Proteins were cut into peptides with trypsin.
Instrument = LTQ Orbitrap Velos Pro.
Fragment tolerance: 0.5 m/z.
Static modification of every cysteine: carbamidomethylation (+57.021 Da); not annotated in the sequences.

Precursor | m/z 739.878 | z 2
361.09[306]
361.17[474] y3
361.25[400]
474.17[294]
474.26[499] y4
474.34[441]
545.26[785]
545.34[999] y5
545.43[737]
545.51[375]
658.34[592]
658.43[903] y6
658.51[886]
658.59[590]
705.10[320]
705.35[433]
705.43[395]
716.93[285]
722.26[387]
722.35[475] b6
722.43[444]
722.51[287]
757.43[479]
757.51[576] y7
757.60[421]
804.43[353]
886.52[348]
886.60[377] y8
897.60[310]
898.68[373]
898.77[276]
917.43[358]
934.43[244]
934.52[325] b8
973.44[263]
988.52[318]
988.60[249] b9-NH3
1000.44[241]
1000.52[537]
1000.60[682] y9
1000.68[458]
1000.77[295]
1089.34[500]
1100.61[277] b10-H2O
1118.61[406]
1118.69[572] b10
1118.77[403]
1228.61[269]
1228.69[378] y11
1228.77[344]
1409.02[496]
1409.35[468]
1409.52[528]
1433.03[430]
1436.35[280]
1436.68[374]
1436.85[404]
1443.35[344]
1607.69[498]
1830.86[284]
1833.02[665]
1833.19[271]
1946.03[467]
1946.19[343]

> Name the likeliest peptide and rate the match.
SYDLNEVIALADR [confident, 99%]

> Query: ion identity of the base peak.
For m/z 545.34, the assignment is y5: the last 5 residues (ALADR), charge 1+.